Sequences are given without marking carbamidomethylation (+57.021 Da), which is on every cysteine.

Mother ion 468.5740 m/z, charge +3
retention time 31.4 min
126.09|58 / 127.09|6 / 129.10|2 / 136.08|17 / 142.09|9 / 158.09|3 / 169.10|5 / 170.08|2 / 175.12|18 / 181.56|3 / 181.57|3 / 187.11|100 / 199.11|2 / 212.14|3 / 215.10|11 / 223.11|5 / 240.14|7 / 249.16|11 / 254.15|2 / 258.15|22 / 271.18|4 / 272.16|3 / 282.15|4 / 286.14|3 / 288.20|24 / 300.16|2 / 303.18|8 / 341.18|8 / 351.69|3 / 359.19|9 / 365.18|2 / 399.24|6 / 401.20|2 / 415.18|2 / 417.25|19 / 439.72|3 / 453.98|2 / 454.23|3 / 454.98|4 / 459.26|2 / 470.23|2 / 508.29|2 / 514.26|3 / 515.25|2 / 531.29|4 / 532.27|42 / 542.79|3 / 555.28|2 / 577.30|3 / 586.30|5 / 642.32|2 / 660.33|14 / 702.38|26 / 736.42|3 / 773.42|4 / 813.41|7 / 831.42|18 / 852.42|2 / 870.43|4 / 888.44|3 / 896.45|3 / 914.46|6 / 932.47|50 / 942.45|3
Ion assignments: y1 175.12 | y2 288.20 | y3 417.25 | y4 532.27 | y5 702.38 | y5^2 351.69 | y6 831.42 | y7 932.47 | b2 215.10 | y1-NH3 158.09 | y2-NH3 271.18 | y3-H2O 399.24 | y4-H2O 514.26 | y4-NH3 515.25 | y6-H2O 813.41 | y7-H2O 914.46 | y8-H2O^2 542.79 | y9-H2O^2 586.30 | b4-H2O 454.23 | b5-H2O 555.28 | a2 187.11 | SK[Acetyl]-H2O internal 240.14 | K[Acetyl]T-H2O internal 254.15 | SK[Acetyl] internal 258.15 | K[Acetyl]T internal 272.16 | EK[Acetyl]-H2O internal 282.15 | K[Acetyl]D internal 286.14 | EK[Acetyl] internal 300.16 | SK[Acetyl]T-H2O internal 341.18 | SK[Acetyl]T internal 359.19 | K[Acetyl]TE internal 401.20 | EK[Acetyl]D internal 415.18 | imm. K(ac)-NH3 126.09
Putative peptide: DVSK[Acetyl]TEK[Acetyl]DEIR
ID confidence: 90%
Not ruled out: none in contention
Elemental formula: C58H98N16O24; Cleavages seen: 8 of 10; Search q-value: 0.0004; Protein: Protein YOP1 (YOP1, Q12402); Protein's organism: Saccharomyces cerevisiae; Observed mass: 1402.700 Da; Order taken from the database: D1-V2, S3-K4

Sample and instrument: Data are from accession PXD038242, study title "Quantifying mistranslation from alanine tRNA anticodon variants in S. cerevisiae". Source species: Saccharomyces cerevisiae. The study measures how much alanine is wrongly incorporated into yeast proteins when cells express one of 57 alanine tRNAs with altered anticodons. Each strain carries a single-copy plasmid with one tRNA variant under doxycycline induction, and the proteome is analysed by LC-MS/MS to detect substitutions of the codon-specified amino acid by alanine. Conditions of this sample: material: cells; medium: medium lacking leucine and uracil. Digestion was done with trypsin. The instrument was Orbitrap Eclipse, and the fragmentation method was HCD.